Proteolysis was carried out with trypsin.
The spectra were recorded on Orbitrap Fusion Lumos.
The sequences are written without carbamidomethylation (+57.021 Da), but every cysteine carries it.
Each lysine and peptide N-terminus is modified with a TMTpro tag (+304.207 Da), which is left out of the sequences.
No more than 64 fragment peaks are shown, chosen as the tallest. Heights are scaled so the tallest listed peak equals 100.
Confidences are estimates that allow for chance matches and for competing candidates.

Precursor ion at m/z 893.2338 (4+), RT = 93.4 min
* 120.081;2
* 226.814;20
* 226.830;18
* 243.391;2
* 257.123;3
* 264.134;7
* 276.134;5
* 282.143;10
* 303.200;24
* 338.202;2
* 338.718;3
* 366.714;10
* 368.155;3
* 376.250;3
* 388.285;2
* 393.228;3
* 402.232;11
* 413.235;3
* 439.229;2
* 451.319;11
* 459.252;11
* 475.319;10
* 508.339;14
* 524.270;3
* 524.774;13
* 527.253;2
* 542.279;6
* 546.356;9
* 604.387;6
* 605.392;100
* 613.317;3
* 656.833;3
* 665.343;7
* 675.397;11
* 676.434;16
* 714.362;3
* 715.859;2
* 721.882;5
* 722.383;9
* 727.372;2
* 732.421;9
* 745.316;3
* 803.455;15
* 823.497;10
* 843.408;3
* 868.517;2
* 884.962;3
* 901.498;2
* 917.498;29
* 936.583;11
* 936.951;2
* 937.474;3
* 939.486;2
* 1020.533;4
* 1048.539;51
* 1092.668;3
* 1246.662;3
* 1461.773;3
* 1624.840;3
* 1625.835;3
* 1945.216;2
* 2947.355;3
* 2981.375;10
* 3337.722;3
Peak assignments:
immonium F: 120.081
internal-QQ: 257.123
internal-FQ: 276.134
y3 2+: 303.200
y4 2+: 338.718
b1: 376.250
internal-PTTI: 413.235
y1: 451.319
b2: 475.319
y2: 508.339
internal-PTTIE: 542.279
b3: 546.356
y3: 605.392
internal-PTTIEA: 613.317
b4: 675.397
y4: 676.434
b5: 732.421
b6: 803.455
y5: 823.497
b7: 917.498
y6: 936.583
b8: 1048.539
y8: 1092.668
Rank 1: AVAEGANMPTTIEATELFQQAGVLFAPGK
Estimated confidence: confident, 99%
PTMs: only the fixed ones
Elemental formula: C148[13C]14H259N35[15N]4O48S
Theoretical neutral mass: 3568.9097 Da
Precursor mass error: -1.0 ppm
Cleavages seen: 15 of 28
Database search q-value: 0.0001